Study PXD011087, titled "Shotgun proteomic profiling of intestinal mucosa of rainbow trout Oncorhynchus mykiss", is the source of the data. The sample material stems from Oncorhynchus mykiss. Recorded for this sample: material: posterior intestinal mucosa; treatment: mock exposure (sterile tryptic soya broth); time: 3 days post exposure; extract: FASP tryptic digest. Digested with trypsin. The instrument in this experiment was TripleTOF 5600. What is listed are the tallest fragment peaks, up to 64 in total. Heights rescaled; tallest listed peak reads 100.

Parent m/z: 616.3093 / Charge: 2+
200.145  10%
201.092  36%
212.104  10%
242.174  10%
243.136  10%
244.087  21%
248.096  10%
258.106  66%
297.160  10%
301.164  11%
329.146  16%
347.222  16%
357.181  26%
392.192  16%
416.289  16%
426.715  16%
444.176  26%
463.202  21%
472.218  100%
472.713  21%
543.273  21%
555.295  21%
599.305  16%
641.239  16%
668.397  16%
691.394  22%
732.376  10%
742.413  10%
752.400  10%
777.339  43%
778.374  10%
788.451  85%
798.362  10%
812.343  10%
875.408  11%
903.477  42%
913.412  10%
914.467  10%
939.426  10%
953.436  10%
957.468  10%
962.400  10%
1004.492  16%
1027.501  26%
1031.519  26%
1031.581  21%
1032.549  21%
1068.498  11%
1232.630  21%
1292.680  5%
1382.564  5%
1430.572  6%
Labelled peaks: 347.222 is y3, 691.394 is y7, 788.451 is y8, 903.477 is y9, 1031.519 is y11, 258.106 is b3, 329.146 is b4, 444.176 is b5, 543.273 is PTATAT internal
Assignment: AEGADPTATATVK 99%
Error: -4.2 ppm; Backbone bonds with an ion: 6 of 12; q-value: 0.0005; Residues whose order the peaks leave open: A1-E2, T7-A10, T11-K13